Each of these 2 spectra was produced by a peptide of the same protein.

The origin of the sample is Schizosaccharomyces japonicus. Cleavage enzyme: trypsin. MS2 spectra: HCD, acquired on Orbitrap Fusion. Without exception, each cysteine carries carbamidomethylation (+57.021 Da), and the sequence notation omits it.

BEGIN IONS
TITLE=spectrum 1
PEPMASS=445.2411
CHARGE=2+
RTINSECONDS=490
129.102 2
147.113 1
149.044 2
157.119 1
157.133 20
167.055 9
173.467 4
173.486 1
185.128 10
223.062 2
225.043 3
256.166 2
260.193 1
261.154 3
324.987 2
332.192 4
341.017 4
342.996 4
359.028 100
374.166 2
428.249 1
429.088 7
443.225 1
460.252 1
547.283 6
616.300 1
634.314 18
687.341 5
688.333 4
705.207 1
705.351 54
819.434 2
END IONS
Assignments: {"147.11": "y1", "261.15": "y2", "332.19": "y3", "460.25": "y4", "547.28": "y5", "634.31": "y6", "705.35": "y7", "185.13": "b2", "256.17": "b3", "129.10": "y1-H2O", "443.23": "y4-NH3", "616.30": "y6-H2O", "687.34": "y7-H2O", "688.33": "y7-NH3", "157.13": "a2", "374.17": "internal ASSQ"}
Proposed sequence: ALASSQANK (confidence 99%)

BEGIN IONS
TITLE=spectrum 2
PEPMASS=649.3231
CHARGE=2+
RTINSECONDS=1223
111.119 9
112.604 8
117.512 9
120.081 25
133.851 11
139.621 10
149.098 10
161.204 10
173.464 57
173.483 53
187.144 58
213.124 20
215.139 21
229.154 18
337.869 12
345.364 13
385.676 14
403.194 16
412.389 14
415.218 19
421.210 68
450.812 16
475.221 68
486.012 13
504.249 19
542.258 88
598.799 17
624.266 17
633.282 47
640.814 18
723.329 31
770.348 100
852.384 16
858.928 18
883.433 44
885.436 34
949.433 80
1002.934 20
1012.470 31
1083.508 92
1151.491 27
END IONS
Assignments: {"504.25": "y4", "633.28": "y5", "770.35": "y6", "385.68": "y6++", "883.43": "y7", "1012.47": "y8", "1083.51": "y9", "542.26": "y9++", "598.80": "y10++", "215.14": "b2", "415.22": "b4", "187.14": "a2", "640.81": "parent-NH3++"}
Proposed sequence: TIAEIHEEAER (confidence 99%)

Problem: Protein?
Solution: Translation initiation factor eIF4G (tif471, B6JZC5).

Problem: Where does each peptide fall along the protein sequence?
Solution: ALASSQANK (17-25), TIAEIHEEAER (1150-1160).

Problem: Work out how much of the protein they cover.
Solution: 20 of its 1299 residues (2%).